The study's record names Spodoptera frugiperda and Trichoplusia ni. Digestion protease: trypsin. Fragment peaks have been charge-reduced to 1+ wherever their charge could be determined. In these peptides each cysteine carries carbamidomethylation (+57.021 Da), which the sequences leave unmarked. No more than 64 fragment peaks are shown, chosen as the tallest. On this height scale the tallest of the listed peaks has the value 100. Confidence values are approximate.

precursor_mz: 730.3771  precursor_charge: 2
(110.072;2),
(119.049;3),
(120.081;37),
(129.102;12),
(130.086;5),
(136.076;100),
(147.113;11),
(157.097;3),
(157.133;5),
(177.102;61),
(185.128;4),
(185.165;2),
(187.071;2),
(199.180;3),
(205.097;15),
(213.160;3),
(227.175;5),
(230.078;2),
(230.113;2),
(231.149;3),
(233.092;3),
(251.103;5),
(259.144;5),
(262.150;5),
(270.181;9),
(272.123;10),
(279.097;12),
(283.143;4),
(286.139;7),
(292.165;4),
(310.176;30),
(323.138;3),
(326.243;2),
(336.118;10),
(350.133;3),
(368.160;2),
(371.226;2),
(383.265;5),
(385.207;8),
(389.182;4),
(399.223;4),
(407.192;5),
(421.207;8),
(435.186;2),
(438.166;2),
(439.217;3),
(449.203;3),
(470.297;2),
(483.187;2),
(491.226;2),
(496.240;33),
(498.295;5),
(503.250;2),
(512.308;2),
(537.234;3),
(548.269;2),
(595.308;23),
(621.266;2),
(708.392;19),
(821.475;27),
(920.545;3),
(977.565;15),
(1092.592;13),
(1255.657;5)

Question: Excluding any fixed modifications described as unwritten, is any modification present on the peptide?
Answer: Negative.

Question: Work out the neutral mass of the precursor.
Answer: 1458.740 Da, found by subtracting 1.00728 from the m/z and multiplying the difference by 2.

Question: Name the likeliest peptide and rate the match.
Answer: GFYDGVLLVGEYK
How sure: very strong, 99%

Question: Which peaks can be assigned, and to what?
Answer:
m/z 120.081: F immonium
m/z 129.102: y1-H2O
m/z 130.086: y1-NH3
m/z 136.076: Y immonium
m/z 147.113: y1
m/z 157.097: int GV
m/z 177.102: a2
m/z 185.165: int VL-CO
m/z 187.071: int GE
m/z 199.180: int LL-CO
m/z 205.097: b2
m/z 213.160: int VL
m/z 227.175: int LL
m/z 251.103: int YD-CO
m/z 270.181: int GVL
m/z 272.123: int DGV
m/z 279.097: int YD
m/z 286.139: int VGE
m/z 292.165: y2-H2O
m/z 310.176: y2
m/z 326.243: int VLL
m/z 336.118: int YDG
m/z 350.133: int GEY
m/z 368.160: b3
m/z 383.265: int GVLL
m/z 385.207: int DGVL
m/z 399.223: int LVGE
m/z 421.207: y3-H2O
m/z 435.186: int YDGV
m/z 439.217: y3
m/z 449.203: int VGEY
m/z 483.187: b4
m/z 496.240: y4
m/z 595.308: y5
m/z 621.266: b6-H2O
m/z 708.392: y6
m/z 821.475: y7
m/z 920.545: y8
m/z 977.565: y9
m/z 1092.592: y10
m/z 1255.657: y11

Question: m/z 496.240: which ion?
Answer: m/z: 496.240 | Ion: y4 | Description: the last 4 residues (GEYK), charge 1+